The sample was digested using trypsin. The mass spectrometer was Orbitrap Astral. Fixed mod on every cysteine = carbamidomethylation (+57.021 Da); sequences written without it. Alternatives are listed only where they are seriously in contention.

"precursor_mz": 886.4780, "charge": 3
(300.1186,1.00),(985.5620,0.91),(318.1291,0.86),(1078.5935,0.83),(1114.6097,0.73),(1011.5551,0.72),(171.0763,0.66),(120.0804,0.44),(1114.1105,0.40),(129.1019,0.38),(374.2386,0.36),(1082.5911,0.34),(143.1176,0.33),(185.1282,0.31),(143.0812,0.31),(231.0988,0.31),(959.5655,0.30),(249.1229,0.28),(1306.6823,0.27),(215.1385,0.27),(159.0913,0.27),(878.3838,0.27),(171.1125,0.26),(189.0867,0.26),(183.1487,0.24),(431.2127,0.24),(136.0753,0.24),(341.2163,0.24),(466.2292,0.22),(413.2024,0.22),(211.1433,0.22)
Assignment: STELAGEPIVQILSHAPGNGQAIGGLK
ID confidence: 90%
Calculated mass: 2656.4184 Da | Share of listed intensity explained: 80% | Bond coverage: 9 of 26 | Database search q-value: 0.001 | Neutral mass: 2656.412 Da | Order not fixed by the main ion series: S1-T2, G6-E7, P8-L13, S14-H15, P17-I23, G24-K27
Fragment matches: y4 = 374.2386, y11 = 1011.5551, y12 = 1082.5911, y14 = 1306.6823, y20(2+) = 985.5620, y22(2+) = 1078.5935, y23(2+) = 1114.1105, b2 = 189.0867, b3 = 318.1291, b4 = 431.2127, y1-H2O = 129.1019, b2-H2O = 171.0763, b3-H2O = 300.1186, b4-H2O = 413.2024, int(IG-CO) = 143.1176, int(IG) = 171.1125, int(PI-CO) = 183.1487, int(LA) = 185.1282, int(PI) = 211.1433, int(TE) = 231.0988, int(IVQ) = 341.2163, y23(2+) isotope = 1114.6097